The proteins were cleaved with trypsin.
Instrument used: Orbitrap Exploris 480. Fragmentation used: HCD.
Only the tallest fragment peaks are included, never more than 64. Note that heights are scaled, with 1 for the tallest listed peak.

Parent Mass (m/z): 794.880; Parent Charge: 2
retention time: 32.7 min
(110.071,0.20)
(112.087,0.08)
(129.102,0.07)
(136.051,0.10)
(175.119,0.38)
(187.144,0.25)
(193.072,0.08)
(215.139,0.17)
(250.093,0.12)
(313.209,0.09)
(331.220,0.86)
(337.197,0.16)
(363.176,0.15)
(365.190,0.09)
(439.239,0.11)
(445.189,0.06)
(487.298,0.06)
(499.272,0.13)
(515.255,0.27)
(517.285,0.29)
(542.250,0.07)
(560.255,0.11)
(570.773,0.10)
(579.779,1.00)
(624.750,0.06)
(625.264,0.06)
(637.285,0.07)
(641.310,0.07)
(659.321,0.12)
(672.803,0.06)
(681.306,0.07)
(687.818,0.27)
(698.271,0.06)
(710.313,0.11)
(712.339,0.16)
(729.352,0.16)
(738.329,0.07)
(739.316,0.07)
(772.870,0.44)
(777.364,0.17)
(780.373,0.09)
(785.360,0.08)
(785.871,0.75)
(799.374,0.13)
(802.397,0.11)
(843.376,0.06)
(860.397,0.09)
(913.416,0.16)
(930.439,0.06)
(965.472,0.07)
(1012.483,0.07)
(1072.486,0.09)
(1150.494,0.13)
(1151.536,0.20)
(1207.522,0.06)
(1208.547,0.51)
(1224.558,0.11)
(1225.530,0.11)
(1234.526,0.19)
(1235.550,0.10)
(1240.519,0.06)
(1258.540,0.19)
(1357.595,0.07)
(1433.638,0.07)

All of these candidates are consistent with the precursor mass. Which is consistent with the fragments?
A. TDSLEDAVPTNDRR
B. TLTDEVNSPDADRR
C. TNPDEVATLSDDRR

B. Matched b and y ions stand at 3 for A, 15 for B and 3 for C.

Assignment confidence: very high
Peak annotations: 175.119 y1, 331.220 y2, 517.285 y4, 729.352 y6, 930.439 y8, 515.255 y9++, 579.779 y10++, 637.285 y11++, 687.818 y12++, 215.139 b2, 560.255 b5, 659.321 b6, 860.397 b8, 1072.486 b10, 1258.540 b12, 313.209 y2-H2O, 499.272 y4-H2O, 712.339 y6-NH3, 799.374 y7-NH3, 913.416 y8-NH3, 1012.483 y9-NH3, 570.773 y10-H2O++, 1357.595 y12-NH3, 542.250 b5-H2O, 641.310 b6-H2O, 843.376 b8-NH3, 1240.519 b12-H2O, 187.144 a2, 785.871 precursor-H2O++, 112.087 imm R-NH3